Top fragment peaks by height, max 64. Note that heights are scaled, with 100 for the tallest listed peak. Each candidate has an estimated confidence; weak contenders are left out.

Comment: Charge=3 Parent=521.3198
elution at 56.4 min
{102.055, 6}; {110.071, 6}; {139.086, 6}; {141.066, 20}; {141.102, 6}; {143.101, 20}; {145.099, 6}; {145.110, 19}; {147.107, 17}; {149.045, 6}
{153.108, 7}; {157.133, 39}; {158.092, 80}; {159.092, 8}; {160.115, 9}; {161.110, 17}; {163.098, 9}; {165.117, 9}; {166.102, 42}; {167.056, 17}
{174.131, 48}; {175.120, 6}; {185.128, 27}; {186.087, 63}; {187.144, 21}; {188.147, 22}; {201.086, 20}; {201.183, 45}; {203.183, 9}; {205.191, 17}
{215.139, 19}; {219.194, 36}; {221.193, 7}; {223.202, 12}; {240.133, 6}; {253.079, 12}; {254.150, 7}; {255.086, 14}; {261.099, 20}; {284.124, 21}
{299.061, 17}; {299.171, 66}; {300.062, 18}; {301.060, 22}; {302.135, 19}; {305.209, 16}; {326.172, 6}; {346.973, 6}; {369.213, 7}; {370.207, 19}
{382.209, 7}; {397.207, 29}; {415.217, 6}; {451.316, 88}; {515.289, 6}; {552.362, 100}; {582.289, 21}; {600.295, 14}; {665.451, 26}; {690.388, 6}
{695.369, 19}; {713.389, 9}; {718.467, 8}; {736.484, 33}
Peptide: NAIAETIIALTK(+304.21)
Estimated confidence: high, 99%
Chemical formula: C63[13C]7H124N17[15N]O21; Precursor error: -1.1 ppm; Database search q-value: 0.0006; Observed mass: 1560.938 Da
Peak labels: imm(E) at 102.055, internal AI-28 at 157.133, a2 at 158.092, internal AI at 185.128, b2 at 186.087, internal TI-28 at 187.144, internal AE at 201.086, internal TI at 215.139, internal AET-18 at 284.124, b3 at 299.171, internal AET at 302.135, tag ion at 305.209, b4 at 370.207, internal IAET at 415.217, y1 at 451.316, y2 at 552.362, b6-18 at 582.289, b6 at 600.295, y3 at 665.451, b7-18 at 695.369, b7 at 713.389, y4-18 at 718.467, y4 at 736.484

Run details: The digest was prepared with trypsin. Analysis was carried out on Q Exactive.